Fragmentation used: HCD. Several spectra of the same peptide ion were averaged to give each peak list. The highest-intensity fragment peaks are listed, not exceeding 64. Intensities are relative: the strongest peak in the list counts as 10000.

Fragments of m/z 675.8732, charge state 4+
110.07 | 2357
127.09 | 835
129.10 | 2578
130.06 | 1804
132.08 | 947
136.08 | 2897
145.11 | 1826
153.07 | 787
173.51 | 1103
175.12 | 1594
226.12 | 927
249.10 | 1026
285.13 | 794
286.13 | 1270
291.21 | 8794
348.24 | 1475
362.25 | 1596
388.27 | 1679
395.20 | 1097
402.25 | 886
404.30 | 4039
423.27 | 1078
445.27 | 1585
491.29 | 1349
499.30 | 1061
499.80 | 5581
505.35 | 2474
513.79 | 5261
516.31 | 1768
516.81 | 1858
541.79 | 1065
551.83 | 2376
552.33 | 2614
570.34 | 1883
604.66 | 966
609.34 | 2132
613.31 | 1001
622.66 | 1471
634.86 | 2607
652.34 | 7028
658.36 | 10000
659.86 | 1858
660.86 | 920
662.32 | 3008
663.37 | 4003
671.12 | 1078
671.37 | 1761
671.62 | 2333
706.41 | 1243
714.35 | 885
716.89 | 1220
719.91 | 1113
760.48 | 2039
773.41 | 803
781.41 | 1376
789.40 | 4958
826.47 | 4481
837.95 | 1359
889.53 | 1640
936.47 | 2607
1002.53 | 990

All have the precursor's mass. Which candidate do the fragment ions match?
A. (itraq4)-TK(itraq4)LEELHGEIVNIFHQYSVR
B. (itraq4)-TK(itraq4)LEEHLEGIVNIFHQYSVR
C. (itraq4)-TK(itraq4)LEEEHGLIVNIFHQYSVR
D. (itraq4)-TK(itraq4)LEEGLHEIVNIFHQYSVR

The answer is B. b and y ions matched to peaks: 14 for A, 18 for B, 13 for C and 12 for D.

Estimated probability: 0.99
Peak assignments: 110.07 Imm-H; 136.08 Imm-Y; 145.11 whole tag; 175.12 y(1); 285.13 internal-FH; 395.20 y(6)²⁺; 445.27 b(5)²⁺; 513.79 b(6)²⁺; 570.34 b(7)²⁺; 604.66 y(15)³⁺; 634.86 b(8)²⁺; 652.34 y(5); 663.37 b(9)²⁺; 671.37 prec-H2O⁴⁺; 671.62 prec-NH3⁴⁺; 716.89 y(12)²⁺; 719.91 b(10)²⁺; 760.48 b(4); 781.41 y(13)²⁺; 789.40 y(6); 826.47 b(12)²⁺; 837.95 y(14)²⁺; 889.53 b(5); 936.47 y(7)